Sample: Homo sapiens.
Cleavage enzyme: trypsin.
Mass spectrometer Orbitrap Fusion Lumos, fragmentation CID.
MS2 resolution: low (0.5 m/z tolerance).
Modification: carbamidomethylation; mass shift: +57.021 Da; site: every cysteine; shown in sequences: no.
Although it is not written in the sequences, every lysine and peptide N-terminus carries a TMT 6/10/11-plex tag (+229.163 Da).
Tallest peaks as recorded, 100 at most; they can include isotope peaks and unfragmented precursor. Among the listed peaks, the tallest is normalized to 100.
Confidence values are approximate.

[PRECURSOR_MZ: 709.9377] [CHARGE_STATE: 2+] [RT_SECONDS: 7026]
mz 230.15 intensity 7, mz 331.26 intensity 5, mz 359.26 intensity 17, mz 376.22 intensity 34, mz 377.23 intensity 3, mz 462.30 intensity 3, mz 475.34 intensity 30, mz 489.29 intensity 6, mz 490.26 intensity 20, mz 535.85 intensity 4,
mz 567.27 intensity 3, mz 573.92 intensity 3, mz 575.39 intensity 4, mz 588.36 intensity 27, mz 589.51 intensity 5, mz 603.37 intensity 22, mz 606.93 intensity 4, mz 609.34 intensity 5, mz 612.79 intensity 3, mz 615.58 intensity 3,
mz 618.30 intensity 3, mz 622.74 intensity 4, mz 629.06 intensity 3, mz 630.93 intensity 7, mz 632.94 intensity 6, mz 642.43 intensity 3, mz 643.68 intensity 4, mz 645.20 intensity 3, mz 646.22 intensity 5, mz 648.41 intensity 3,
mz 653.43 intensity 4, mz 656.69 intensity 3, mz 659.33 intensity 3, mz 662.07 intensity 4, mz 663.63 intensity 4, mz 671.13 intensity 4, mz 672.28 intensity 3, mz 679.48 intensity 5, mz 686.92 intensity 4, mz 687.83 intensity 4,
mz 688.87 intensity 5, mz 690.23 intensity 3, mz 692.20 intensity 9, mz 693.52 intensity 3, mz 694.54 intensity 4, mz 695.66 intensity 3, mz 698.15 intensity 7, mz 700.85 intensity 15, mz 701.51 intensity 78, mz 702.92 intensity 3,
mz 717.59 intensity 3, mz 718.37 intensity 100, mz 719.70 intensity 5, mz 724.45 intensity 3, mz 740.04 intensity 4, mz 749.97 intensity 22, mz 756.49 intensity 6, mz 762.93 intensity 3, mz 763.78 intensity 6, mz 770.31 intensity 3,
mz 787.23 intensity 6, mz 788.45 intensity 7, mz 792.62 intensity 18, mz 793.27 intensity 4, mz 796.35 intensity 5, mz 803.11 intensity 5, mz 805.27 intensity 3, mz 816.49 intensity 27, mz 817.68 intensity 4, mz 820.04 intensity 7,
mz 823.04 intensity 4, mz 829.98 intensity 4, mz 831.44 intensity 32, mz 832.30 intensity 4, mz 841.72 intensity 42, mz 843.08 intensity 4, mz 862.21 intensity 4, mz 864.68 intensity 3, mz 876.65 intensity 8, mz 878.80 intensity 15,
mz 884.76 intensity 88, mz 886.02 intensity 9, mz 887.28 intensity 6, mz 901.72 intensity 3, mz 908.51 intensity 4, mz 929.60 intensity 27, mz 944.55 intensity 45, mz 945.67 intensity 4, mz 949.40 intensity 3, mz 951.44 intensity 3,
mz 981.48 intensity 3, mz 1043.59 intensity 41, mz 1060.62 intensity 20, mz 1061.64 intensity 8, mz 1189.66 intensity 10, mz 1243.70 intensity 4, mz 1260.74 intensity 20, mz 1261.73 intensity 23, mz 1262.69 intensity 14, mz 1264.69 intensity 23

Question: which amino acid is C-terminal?
K, lysine.

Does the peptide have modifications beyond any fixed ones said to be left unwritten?
No, nothing to report.

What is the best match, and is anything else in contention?
EMLDILVK
Confidence: very high
Alternative assignments: none

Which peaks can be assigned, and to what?
* 718.37 = b4
* 701.51 = y4
* 944.55 = b6
* 1043.59 = b7
* 376.22 = y1
* 831.44 = b5
* 475.34 = y2
* 816.49 = y5
* 929.60 = y6
* 588.36 = y3
* 603.37 = b3
* 1060.62 = y7
* 490.26 = b2
* 359.26 = b1 or y1-NH3
* 700.85 = parent-H2O^2
* 1061.64 = y7 13C
* 331.26 = a1
* 589.51 = y3 13C
* 575.39 = a3
* 832.30 = b5 13C
* 817.68 = y5 13C
* 945.67 = b6 13C
* 462.30 = a2
* 377.23 = y1 13C